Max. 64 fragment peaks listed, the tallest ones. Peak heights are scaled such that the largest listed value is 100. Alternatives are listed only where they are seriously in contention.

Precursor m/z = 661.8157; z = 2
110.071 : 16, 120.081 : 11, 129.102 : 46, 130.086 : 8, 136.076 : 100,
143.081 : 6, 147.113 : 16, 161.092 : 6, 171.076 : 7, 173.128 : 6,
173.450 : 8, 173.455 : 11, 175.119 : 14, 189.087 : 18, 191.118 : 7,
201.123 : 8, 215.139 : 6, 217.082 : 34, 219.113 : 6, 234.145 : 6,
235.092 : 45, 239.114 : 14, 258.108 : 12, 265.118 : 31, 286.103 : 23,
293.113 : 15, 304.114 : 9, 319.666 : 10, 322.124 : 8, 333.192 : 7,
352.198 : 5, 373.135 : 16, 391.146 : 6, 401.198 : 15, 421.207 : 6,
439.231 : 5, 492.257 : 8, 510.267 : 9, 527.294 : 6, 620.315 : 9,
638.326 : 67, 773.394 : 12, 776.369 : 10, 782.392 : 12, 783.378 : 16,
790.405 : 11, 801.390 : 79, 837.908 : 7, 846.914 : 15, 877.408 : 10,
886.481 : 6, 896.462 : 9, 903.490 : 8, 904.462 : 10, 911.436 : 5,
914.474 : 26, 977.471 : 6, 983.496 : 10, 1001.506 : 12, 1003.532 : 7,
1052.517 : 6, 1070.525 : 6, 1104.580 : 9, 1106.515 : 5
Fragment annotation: 235.092: y2 +TD, 322.124: y3 +S, 239.114: b2 +HT, 352.198: b3 +L, 439.231: b4 +S, 510.267: b5 +A, 638.326: b6 +Q, 319.666: b6²⁺, 801.390: b7 +Y, 401.198: b7²⁺, 914.474: b8 +I, 1001.506: b9 +S, 217.082: y2-H2O, 304.114: y3-H2O, 391.146: y4-H2O, 492.257: b5-H2O, 620.315: b6-H2O, 783.378: b7-H2O, 896.462: b8-H2O, 983.496: b9-H2O, 1070.525: b10-H2O, 773.394: a7, 886.481: a8, 161.092: internal ST-CO, 171.076: internal ST-H2O, 173.128: internal LS-CO, 189.087: internal ST, 201.123: internal LS, 215.139: internal TL, 110.071: imm(H), 136.076: imm(Y)
Candidate peptides:
- HTLSAQYISSTD (99%)
Modified residues: none | Elemental formula: C56H87N15O22 | Mass error: +1.4 ppm | Bonds covered: 9 of 11 | Species: Sulfurospirillum multivorans | Order taken from the database: H1-T2, T11-D12

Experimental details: The study covers Sulfurospirillum multivorans and Sulfurospirillum cavolei NBRC 109482. Recorded for this sample: material: cells; extract: crude extract, short SDS gel cleanup. The digestion used trypsin. Spectra were recorded on Orbitrap Fusion using HCD fragmentation.